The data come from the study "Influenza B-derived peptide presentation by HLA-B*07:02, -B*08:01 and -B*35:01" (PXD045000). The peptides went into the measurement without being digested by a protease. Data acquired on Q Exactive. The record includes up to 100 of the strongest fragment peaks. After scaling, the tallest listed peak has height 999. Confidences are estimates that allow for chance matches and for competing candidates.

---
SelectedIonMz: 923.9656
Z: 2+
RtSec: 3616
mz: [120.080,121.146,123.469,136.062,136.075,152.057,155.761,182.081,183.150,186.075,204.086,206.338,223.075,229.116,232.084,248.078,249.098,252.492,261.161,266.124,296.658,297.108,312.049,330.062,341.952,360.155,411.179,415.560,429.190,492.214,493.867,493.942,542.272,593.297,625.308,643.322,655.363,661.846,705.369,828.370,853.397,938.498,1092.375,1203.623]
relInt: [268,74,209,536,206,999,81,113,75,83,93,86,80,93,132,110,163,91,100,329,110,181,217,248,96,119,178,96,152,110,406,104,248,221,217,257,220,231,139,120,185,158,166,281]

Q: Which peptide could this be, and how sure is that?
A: HQYITKM[+15.9949]TAIIFSDY (confidence 99%)

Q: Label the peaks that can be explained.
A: imm(F) (120.080), imm(Y) (136.075), y1 (182.081), b2-NH3 (249.098), b2 (266.124), y2 (297.108), b3-H2O (411.179), b3 (429.190), b4 (542.272), b5-H2O (625.308), b5 (643.322), b10 (1203.623)

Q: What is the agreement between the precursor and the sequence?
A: The calculated m/z comes out at 923.9558, for an error of +10.6 ppm.

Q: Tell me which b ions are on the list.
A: b2, b3, b4, b5 and b10.

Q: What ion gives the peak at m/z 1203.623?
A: It is b10 at m/z 1203.623: the first 10 residues (HQYITKMTAI), charge 1+.